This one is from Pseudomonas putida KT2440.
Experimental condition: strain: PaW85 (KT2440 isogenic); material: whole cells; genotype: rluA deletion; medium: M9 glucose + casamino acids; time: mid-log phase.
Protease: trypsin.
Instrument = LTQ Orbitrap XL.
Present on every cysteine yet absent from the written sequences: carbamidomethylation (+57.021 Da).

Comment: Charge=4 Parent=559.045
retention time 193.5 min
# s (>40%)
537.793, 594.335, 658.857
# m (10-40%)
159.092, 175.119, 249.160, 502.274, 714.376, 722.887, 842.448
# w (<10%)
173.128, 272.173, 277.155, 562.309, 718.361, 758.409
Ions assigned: y1 (175.119) | y2 (272.173) | y8^2+ (502.274) | y9^2+ (537.793) | y10^2+ (594.335) | y11^2+ (658.857) | y12^2+ (722.887) | y13^2+ (758.409) | y15^2+ (842.448) | b2 (277.155) | b6 (718.361) | y12-NH3^2+ (714.376) | a2 (249.160) | immonium W (159.092)
Best hit: YLWSPAAQEIAANNYLRPR, probability 99%
Formula: C102H153N29O28
Bond coverage: 10 of 18
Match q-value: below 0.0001
Organism: Pseudomonas putida